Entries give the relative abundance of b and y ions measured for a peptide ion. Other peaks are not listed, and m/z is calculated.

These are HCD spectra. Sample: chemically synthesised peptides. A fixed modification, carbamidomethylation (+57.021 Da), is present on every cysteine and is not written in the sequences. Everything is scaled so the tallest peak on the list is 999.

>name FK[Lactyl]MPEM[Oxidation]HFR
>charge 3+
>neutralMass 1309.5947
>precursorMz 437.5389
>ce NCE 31
| m/z | norm. int. | assignment |
| ----- | ----- | ----- |
| 175.119 | 999 | y1 |
| 230.127 | 191 | y3(2+) |
| 303.644 | 97 | y4(2+) |
| 322.187 | 421 | y2 |
| 348.192 | 398 | b2 |
| 368.166 | 35 | y5(2+) |
| 416.692 | 626 | y6(2+) |
| 459.246 | 230 | y3 |
| 479.232 | 76 | b3 |
| 482.212 | 385 | y7(2+) |
| 582.270 | 77 | y8(2+) |
| 606.282 | 111 | y4 |
| 705.328 | 92 | b5 |
| 735.324 | 134 | y5 |
| 832.377 | 320 | y6 |
END

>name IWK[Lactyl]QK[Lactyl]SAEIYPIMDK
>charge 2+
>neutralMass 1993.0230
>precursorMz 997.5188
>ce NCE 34
| m/z | norm. int. | assignment |
| ----- | ----- | ----- |
| 147.113 | 194 | y1 |
| 262.140 | 151 | y2 |
| 300.171 | 92 | b2 |
| 393.180 | 357 | y3 |
| 500.287 | 253 | b3 |
| 506.264 | 50 | y4 |
| 603.317 | 999 | y5 |
| 766.380 | 321 | y6 |
| 879.464 | 126 | y7 |
| 1008.507 | 109 | y8 |
| 1079.544 | 116 | y9 |
| 1115.573 | 60 | b8 |
| 1166.576 | 304 | y10 |
| 1366.692 | 204 | y11 |
| 1694.867 | 81 | y13 |
END

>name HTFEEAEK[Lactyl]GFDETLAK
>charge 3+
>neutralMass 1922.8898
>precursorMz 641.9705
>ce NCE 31
| m/z | norm. int. | assignment |
| ----- | ----- | ----- |
| 147.113 | 999 | y1 |
| 218.150 | 265 | y2 |
| 239.114 | 172 | b2 |
| 331.234 | 14 | y3 |
| 412.213 | 208 | y7(2+) |
| 432.282 | 54 | y4 |
| 515.225 | 171 | b4 |
| 540.782 | 113 | y9(2+) |
| 561.324 | 263 | y5 |
| 644.267 | 133 | b5 |
| 676.351 | 207 | y6 |
| 715.305 | 315 | b6 |
| 823.420 | 95 | y7 |
| 844.347 | 183 | b7 |
| 880.441 | 406 | y8 |
| 1080.557 | 101 | y9 |
| 1101.485 | 110 | b9 |
END

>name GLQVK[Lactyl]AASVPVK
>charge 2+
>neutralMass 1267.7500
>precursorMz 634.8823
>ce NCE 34
| m/z | norm. int. | assignment |
| ----- | ----- | ----- |
| 147.113 | 233 | y1 |
| 171.113 | 231 | b2 |
| 246.181 | 65 | y2 |
| 299.171 | 453 | b3 |
| 343.234 | 999 | y3 |
| 398.240 | 95 | b4 |
| 436.266 | 54 | y8(2+) |
| 442.302 | 106 | y4 |
| 485.800 | 24 | y9(2+) |
| 512.295 | 19 | b10(2+) |
| 529.334 | 106 | y5 |
| 598.356 | 38 | b5 |
| 600.372 | 212 | y6 |
| 669.393 | 20 | b6 |
| 671.409 | 420 | y7 |
| 740.430 | 19 | b7 |
| 871.525 | 430 | y8 |
| 970.593 | 275 | y9 |
| 1098.652 | 56 | y10 |
END

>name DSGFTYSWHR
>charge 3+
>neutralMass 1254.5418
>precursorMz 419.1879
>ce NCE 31
| m/z | norm. int. | assignment |
| ----- | ----- | ----- |
| 156.593 | 3 | y2(2+) |
| 175.119 | 999 | y1 |
| 203.066 | 226 | b2 |
| 249.632 | 20 | y3(2+) |
| 260.088 | 39 | b3 |
| 293.148 | 156 | y4(2+) |
| 312.178 | 222 | y2 |
| 374.680 | 115 | y5(2+) |
| 407.156 | 4 | b4 |
| 425.204 | 603 | y6(2+) |
| 498.257 | 312 | y3 |
| 498.738 | 173 | y7(2+) |
| 508.204 | 16 | b5 |
| 527.249 | 207 | y8(2+) |
| 541.222 | 6 | b9(2+) |
| 570.765 | 55 | y9(2+) |
| 585.289 | 647 | y4 |
| 748.353 | 499 | y5 |
| 849.400 | 467 | y6 |
END

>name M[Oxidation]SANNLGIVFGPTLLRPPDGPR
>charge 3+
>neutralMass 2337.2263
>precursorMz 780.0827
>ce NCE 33
| m/z | norm. int. | assignment |
| ----- | ----- | ----- |
| 175.119 | 103 | y1 |
| 235.075 | 225 | b2 |
| 272.172 | 16 | y2 |
| 306.112 | 112 | b3 |
| 329.193 | 865 | y3 |
| 420.155 | 58 | b4 |
| 454.259 | 20 | y8(2+) |
| 510.801 | 15 | y9(2+) |
| 534.198 | 83 | b5 |
| 609.851 | 39 | y11(2+) |
| 638.326 | 33 | y6 |
| 638.362 | 131 | y12(2+) |
| 647.282 | 56 | b6 |
| 711.896 | 271 | y13(2+) |
| 761.430 | 456 | y14(2+) |
| 817.972 | 165 | y15(2+) |
| 846.483 | 999 | y16(2+) |
| 903.025 | 286 | y17(2+) |
| 960.047 | 265 | y18(2+) |
| 1017.068 | 241 | y19(2+) |
| 1052.587 | 165 | y20(2+) |
| 1096.103 | 50 | y21(2+) |
END

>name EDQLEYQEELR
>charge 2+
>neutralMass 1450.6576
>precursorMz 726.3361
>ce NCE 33
| m/z | norm. int. | assignment |
| ----- | ----- | ----- |
| 175.119 | 165 | y1 |
| 245.077 | 52 | b2 |
| 288.203 | 181 | y2 |
| 337.677 | 5 | y5(2+) |
| 373.135 | 315 | b3 |
| 417.246 | 125 | y3 |
| 419.209 | 13 | y6(2+) |
| 486.219 | 74 | b4 |
| 546.288 | 216 | y4 |
| 615.262 | 19 | b5 |
| 674.347 | 322 | y5 |
| 778.325 | 9 | b6 |
| 837.410 | 999 | y6 |
| 966.453 | 984 | y7 |
| 1079.537 | 524 | y8 |
| 1207.595 | 57 | y9 |
| 1322.622 | 15 | y10 |
END